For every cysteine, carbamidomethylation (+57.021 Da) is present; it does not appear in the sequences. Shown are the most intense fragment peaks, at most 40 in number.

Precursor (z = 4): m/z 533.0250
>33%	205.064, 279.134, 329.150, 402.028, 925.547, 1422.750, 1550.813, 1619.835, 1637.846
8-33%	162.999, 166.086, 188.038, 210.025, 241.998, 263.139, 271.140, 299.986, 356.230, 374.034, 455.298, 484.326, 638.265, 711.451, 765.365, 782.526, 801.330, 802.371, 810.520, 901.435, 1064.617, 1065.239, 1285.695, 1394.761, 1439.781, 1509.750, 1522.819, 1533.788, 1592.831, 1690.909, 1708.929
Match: KGVAKVGAVDMTQHQSVGGPY, 0.99
PTMs: none
Elemental formula: C92H149N27O29S
Error: -1.2 ppm
Share of listed intensity explained: 54%
Bond coverage: 10 of 20
Protein: Protein disulfide-isomerase A6 homolog (pdi-6, Q11067)
Neutral mass: 2128.071 Da
Residues the ladder does not order: K1-A4, V6-A8, M11-Q13, V17-G19, P20-Y21
Ions assigned:
y2 279.134
b4 356.230
b5 484.326
b8 711.451
b9 810.520
b10 925.547
b13 1285.695
b14 1422.750
b15 1550.813
b16 1637.846
b15-17 1533.788
b16-18 1619.835
a9 782.526
a14 1394.761
a15 1522.819

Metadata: Species: Caenorhabditis elegans. Conditions of this sample: strain: syp-4::ha(ie29); gfp::cosa-1(meIs8); genotype: HA-tagged SYP-4, GFP-tagged COSA-1; material: meiotic nuclei from germline; time: young adult (48 hours after L1); medium: peptone-enriched nematode growth medium with E. coli OP50; treatment: bait: anti-HA antibody (SYP-4::HA); extract: anti-HA immunoprecipitation, in-gel digestion. Cleaved with chymotrypsin.